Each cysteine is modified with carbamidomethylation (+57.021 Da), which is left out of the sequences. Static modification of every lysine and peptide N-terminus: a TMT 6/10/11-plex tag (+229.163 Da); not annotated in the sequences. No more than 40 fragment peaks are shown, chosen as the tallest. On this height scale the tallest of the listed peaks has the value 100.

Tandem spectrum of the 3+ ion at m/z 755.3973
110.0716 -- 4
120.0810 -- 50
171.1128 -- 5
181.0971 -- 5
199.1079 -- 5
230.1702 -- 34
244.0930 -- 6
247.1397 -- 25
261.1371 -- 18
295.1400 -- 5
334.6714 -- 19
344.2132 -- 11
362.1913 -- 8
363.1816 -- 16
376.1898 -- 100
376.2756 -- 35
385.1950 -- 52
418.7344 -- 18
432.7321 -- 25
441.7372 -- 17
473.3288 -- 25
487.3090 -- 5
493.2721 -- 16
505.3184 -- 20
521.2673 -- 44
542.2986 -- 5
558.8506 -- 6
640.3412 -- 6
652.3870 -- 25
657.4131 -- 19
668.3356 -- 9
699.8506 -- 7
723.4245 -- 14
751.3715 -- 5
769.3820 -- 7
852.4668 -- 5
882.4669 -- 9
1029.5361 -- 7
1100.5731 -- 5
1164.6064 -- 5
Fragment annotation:
immonium H	110.07
immonium F	120.08
internal PT-CO	171.11
internal PT-H2O	181.10
internal PT	199.11
tag ion	230.17
internal NE	244.09
b3^2	261.14
b4^2	334.67
b5-H2O^2	376.19
y1	376.28
b5^2	385.20
b6-H2O^2	432.73
b6^2	441.74
y2-H2O	487.31
a3	493.27
y2	505.32
b3	521.27
a4	640.34
y3	652.39
b4	668.34
y4	723.42
b5-H2O	751.37
b5	769.38
y5	852.47
b6	882.47
b7	1029.54
b8	1100.57
y8	1164.61
Ranking:
1. D(-18.01)GHFTLFAPTNEAFEK: 85%
Chemical formula: C100[13C]8H156N22[15N]2O29
Mass error: +1.0 ppm
Share of listed intensity explained: 79%
Backbone bonds with an ion: 11 of 15
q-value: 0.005
Measured neutral mass: 2263.170 Da

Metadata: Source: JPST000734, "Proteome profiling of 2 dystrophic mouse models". The sample comes from Mus musculus. Proteome profiling of tibialis anterior muscle from wild-type C57BL/6 mice and two dystrophin-deficient Duchenne muscular dystrophy models (mdx and mdx52) at three ages, with three mice per group. Each age was analysed as one TMT10 set containing all three genotypes, then fractionated by peptide isoelectric focusing. Experimental condition: strain: C57BL/6 background; material: tibialis anterior muscle; health: mixed: healthy and Duchenne muscular dystrophy models; time: 16 weeks of age; multiplexed genotypes: wild type, mdx, mdx52 (3 mice each); fraction: IEF fraction 65. The digesting enzyme was trypsin. Mass spectrometer: Q Exactive. Fragmentation method: HCD.